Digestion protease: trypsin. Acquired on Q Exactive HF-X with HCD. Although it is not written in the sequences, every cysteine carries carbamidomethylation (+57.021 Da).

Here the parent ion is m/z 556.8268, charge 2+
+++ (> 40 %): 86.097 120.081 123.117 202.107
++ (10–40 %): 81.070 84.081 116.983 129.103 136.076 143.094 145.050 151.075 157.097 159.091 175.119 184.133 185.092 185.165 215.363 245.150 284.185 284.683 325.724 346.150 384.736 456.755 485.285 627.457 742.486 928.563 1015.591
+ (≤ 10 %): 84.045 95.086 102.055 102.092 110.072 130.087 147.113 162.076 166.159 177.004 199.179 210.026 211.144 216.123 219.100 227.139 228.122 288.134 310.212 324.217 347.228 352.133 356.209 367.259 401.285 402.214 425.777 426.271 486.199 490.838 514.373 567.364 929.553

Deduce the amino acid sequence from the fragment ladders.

For precursor m/z 556.8268 and charge 2+: neutral mass 1111.639 Da.

Reading the y ions from the C-terminus, with water plus a proton (19.018) as the start:
y1 175.119: +156.101 = R
y3 401.285: +226.166 = a mass that would fit L/I + L/I
y4 514.373: +113.088 = L/I
y5 627.457: +113.084 = L/I
y6 742.486: +115.029 = D
y7 928.563: +186.077 = W
y8 1015.591: +87.028 = S
Difference between MH+ and the last y ion: 97.06 = P

b-ion series, N-terminus onward, starting at 1.007 (a proton):
b2 185.092: +184.085 = tentatively P + S, order unknown
b4 486.199: +301.107 = tentatively D + W, order unknown

Sequence with mass gaps: PSWDLL[226.166]R. L = Leu or Ile.

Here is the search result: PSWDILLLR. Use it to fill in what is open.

The gap of 226.166 is LL, calculated 226.168.
Total: 1111.639 Da calculated, 1111.639 Da from the precursor.

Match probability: 99%
Assigned peaks: 86.097 imm L/I; 1015.591 y8; 185.092 b2; 928.563 y7; 175.119 y1; 742.486 y6; 157.097 a2; 159.091 imm W; 627.457 y5; 514.373 y4; 486.199 b4; 401.285 y3